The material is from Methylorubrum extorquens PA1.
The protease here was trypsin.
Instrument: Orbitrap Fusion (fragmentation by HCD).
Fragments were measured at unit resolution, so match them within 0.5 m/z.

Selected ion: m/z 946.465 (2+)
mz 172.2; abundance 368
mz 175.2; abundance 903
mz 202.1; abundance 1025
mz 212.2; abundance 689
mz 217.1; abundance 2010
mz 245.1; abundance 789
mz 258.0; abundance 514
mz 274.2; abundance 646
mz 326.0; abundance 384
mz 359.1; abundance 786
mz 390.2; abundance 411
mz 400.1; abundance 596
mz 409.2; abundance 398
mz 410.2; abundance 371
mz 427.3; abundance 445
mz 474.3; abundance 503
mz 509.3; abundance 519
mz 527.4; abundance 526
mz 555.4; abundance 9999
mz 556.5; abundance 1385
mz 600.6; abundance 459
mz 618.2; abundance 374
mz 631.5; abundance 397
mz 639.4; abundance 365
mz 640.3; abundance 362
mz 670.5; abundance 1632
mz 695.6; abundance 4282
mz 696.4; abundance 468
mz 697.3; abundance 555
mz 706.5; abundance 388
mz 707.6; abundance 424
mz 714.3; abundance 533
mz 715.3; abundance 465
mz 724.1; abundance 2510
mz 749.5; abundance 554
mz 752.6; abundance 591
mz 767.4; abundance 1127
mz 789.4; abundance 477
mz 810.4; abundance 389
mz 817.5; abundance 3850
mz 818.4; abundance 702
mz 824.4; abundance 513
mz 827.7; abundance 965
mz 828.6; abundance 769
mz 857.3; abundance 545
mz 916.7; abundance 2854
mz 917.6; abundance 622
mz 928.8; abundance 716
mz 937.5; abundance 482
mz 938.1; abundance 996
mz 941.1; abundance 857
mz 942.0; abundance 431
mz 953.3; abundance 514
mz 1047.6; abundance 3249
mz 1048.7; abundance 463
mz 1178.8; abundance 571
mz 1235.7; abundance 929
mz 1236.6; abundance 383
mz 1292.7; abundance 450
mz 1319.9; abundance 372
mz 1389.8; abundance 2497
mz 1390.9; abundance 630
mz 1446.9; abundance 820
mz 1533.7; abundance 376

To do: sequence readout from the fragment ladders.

The 2+ precursor at m/z 946.465 corresponds to a neutral mass of 1890.915 Da.

The y series goes from the C-terminus, and its starting value is water plus a proton (19.018):
y1 175.2: +156.2 = R
y2 274.2: +99.0 = V
y? 555.4: +281.2 = a gap, not read here
y? 670.5: +115.1 = D
y? 817.5: +147.0 = F
y? 916.7: +99.2 = V
y? 1047.6: +130.9 = M
y? 1178.8: +131.2 = M
y? 1235.7: +56.9 = G
y? 1292.7: +57.0 = G
y? 1389.8: +97.1 = P
y? 1446.9: +57.1 = G
y? 1533.7: +86.8 = S
Remainder from the last y ion to MH+: 358.2 = a gap, not read here

b ladder from the N-terminus, baseline proton = 1.007:
b2 245.1: +244.1 = a mass that would fit D + E, or F + P, or L/I + M, or M(+15.99) + P
b3 359.1: +114.0 = N
b? 714.3: +355.2 = a gap, not read here

Partial sequence: {244.1}NSGPGGMMVFD{281.2}VR.

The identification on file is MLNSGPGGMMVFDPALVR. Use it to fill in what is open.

The gap of 244.1 is ML, calculated 244.125.
The gap of 281.2 is PAL, calculated 281.174.
The peptide's calculated mass is 1890.915 Da.

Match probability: 99%
Annotation:
y1 175.2
a2 217.1
b2 245.1
y2 274.2
b3 359.1
y5 555.4
y5 iso1 556.5
b7-H2O 639.4
y6 670.5
y13++ 695.6
b8-NH3 697.3
b8 714.3
y14++ 724.1
y15++ 767.4
y7 817.5
y7 iso1 818.4
y16++ 824.4
y8 916.7
y8 iso1 917.6
p-H2O++ 937.5
y9 1047.6
y9 iso1 1048.7
y10 1178.8
y11 1235.7
y11 iso1 1236.6
y12 1292.7
y13 1389.8
y13 iso1 1390.9
y14 1446.9
y15 1533.7